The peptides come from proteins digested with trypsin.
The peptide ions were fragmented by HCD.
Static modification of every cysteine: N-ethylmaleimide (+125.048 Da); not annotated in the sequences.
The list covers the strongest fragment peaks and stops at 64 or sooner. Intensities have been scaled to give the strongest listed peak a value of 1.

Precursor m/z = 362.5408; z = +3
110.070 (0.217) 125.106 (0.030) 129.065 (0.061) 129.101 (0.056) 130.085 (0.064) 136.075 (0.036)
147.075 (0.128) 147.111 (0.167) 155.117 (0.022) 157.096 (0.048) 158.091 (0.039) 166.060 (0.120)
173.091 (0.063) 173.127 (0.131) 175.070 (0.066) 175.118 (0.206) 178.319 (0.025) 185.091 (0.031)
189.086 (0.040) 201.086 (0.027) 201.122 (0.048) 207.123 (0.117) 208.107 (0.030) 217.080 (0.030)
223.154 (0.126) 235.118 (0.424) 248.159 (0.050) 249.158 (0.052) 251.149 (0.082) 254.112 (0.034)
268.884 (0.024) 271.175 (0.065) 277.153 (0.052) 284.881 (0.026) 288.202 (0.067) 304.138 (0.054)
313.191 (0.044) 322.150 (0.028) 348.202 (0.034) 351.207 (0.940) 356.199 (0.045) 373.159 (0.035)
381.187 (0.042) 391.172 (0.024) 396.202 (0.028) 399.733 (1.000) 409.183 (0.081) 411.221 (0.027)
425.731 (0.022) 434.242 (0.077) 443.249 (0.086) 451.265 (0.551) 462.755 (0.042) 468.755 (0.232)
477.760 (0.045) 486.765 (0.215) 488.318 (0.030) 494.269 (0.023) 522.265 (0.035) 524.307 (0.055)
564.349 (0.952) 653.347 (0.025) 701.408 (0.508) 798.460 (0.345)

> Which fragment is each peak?
y1+ +R: 175.118
y2+ +I: 288.202
y3+ +Y: 451.265
y4+ +I: 564.349
y5+ +H: 701.408
y5++: 351.207
y6+ +P: 798.460
y6++: 399.733
y7++ +S: 443.249
y8++ +S: 486.765
b2+ +LS: 201.122
b5+ +SPH: 522.265
y1-NH3+: 158.091
y2-NH3+: 271.175
y3-NH3+: 434.242
y8-H2O++: 477.760
a2+: 173.127
a5+: 494.269
int SS-CO: 147.075
int SP-CO: 157.096
int SS: 175.070
int SP: 185.091
int PH-CO: 207.123
int HI-CO: 223.154
int PH: 235.118
int IY-CO: 249.158
int HI: 251.149
int IY: 277.153
int SPH-H2O: 304.138
int SPH: 322.150
int PHI: 348.202
int SSPH: 409.183
imm. H: 110.070
imm. Y: 136.075

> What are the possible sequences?
LSSPHIYIR
Confidence: confident
Competing matches: none

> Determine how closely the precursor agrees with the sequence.
Calculated m/z: 362.5416; error: -2.2 ppm.

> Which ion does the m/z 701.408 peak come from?
m/z 701.408 represents y5+, namely the last 5 residues (HIYIR), charge 1+.

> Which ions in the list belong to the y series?
y1, y2, y3, y4, y5, y6, y7 and y8.